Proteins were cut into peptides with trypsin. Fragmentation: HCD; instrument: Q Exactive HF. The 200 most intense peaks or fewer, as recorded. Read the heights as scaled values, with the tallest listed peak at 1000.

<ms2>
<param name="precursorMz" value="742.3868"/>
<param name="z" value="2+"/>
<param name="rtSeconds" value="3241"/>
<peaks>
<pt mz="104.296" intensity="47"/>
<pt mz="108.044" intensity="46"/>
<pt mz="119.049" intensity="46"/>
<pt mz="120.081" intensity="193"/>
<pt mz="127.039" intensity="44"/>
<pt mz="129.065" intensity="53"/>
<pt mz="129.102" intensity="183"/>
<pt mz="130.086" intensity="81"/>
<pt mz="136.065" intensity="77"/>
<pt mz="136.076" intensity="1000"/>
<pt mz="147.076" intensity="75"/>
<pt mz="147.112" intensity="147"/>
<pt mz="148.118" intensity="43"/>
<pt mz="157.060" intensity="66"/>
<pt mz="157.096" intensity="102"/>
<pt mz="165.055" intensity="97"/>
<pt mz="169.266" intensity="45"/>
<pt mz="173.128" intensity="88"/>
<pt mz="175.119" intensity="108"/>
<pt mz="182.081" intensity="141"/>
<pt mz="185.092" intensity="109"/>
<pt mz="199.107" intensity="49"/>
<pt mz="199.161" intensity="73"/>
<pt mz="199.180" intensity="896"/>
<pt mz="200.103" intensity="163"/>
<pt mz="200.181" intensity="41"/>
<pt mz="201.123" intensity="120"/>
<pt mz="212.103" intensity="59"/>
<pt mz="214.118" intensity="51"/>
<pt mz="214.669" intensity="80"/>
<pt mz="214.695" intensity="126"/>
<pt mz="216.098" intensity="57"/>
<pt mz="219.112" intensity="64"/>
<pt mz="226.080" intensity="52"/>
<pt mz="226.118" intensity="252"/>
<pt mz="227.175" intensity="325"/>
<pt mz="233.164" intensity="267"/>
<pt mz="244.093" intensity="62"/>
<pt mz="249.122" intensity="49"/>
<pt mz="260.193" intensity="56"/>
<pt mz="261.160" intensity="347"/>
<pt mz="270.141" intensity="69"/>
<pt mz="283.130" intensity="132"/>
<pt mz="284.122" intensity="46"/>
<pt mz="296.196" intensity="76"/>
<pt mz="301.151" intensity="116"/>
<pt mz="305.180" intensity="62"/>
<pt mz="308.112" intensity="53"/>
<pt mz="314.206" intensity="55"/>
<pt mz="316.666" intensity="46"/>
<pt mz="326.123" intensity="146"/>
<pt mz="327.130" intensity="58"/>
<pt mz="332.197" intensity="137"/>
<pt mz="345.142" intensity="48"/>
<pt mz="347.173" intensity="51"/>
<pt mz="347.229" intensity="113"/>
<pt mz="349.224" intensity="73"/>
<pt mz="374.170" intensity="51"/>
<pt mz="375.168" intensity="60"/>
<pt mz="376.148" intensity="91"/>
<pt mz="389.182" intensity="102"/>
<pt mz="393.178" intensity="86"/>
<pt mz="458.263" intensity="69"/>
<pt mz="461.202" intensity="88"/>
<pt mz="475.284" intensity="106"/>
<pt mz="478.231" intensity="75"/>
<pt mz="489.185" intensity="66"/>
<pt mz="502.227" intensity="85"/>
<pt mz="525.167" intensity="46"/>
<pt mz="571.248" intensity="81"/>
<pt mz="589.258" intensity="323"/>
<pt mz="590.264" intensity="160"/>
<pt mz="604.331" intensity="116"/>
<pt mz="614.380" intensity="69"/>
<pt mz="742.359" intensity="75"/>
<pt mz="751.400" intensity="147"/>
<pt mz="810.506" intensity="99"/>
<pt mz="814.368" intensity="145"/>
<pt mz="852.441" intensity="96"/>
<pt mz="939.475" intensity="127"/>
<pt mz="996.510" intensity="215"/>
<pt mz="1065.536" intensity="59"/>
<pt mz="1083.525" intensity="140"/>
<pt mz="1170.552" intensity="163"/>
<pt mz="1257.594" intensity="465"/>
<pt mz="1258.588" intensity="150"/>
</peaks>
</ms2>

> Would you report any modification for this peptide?
None to report.

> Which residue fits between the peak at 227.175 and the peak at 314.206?
The residue matching the gap of 87.031 is serine (S), residue mass 87.032.

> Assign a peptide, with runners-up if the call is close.
LLSSSGSTFEQSIK
Conf.: firm

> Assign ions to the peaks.
a_2 199.180
y_12 1257.594
b_2 227.175
y_9 996.510
imm F 120.081
y_1-H2O 129.102
y_11 1170.552
y_12 isotope 1258.588
y_1 147.112
y_6 751.400
y_10 1083.525
y_8 939.475
y_5 604.331
y_3 347.229
y_4 475.284
y_7 852.441
internal GSTF 393.178
y_1-NH3 130.086
b_3-H2O 296.196
y_4-NH3 458.263
y_10-H2O 1065.536
internal EQS-H2O 327.130
y_2 260.193
b_3 314.206
internal EQS 345.142
y_1 isotope 148.118
a_2 isotope 200.181

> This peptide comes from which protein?
Meckelin (Tmem67, Q8BR76, Mus musculus), residues 856 to 869.

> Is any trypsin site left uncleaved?
None present.

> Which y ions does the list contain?
y1, y2, y3, y4, y5, y6, y7, y8, y9, y10, y11 and y12.

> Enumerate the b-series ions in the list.
b2 and b3.